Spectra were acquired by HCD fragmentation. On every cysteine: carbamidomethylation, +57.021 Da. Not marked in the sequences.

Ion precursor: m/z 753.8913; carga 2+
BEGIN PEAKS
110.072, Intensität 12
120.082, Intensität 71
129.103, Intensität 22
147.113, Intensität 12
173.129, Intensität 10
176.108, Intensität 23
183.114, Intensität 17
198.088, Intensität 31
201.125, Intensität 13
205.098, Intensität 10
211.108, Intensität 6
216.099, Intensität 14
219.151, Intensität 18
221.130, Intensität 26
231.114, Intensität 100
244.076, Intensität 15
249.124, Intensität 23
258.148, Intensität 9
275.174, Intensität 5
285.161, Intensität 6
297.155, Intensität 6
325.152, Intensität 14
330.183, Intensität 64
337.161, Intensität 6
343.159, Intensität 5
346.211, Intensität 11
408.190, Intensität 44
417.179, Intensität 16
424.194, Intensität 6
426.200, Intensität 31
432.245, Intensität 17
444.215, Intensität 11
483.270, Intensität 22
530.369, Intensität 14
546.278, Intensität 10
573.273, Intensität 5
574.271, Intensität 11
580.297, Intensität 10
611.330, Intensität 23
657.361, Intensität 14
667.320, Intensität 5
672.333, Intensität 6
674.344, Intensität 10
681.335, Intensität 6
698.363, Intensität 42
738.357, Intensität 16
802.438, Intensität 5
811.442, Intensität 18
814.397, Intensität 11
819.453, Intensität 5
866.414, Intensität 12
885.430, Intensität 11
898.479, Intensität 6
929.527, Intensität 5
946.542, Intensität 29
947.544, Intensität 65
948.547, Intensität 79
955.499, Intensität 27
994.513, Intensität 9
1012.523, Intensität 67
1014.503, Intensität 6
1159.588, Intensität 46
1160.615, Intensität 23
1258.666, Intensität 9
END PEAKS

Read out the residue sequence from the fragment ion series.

Precursor neutral mass is 1505.768 Da (m/z 753.8913, charge state 2+).

y series, C-terminal end first, starting from the mass of water plus a proton (19.018):
y1 147.113: +128.095 = K
y2 275.174: +128.061 = Q
y3 346.211: +71.037 = A
y4 483.270: +137.059 = H
y? 611.330: +128.060 = a gap that could be Q, or A + G
y? 698.363: +87.033 = S
y? 811.442: +113.079 = L/I
y? 898.479: +87.037 = S
y? 955.499: +57.020 = G
y? 1012.523: +57.024 = G
y? 1159.588: +147.065 = F
y? 1258.666: +99.078 = V
Difference between MH+ and the last y ion: 248.11 = a gap that could be F + T

The steps fix <gap 248.11>VFGGSLS<gap 128.060>HAQK, where a mass stands for residues that they leave open. L stands for leucine or isoleucine, which have the same mass.

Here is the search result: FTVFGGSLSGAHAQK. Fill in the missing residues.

FT weighs 248.116, for the gap of 248.11.
GA weighs 128.059, for the gap of 128.060.
Whole peptide: calculated 1505.763 Da, measured 1505.768.

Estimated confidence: high, 99%
Interpreted peaks: 110.072 = H immonium, 120.082 = F immonium, 129.103 = y1-H2O, 147.113 = y1, 173.129 = internal TV-CO, 183.114 = internal TV-H2O, 198.088 = internal SGA-H2O, 201.125 = internal TV, 205.098 = internal FG, 216.099 = internal SGA, 221.130 = a2, 231.114 = b2-H2O, 249.124 = b2, 258.148 = y2-NH3, 275.174 = y2, 330.183 = b3-H2O, 337.161 = internal HAQ, 346.211 = y3, 483.270 = y4, 580.297 = y12^2, 611.330 = y6, 672.333 = b14-NH3^2, 681.335 = y7-NH3, 698.363 = y7, 811.442 = y8, 898.479 = y9, 955.499 = y10, 994.513 = y11-H2O, 1012.523 = y11, 1159.588 = y12, 1258.666 = y13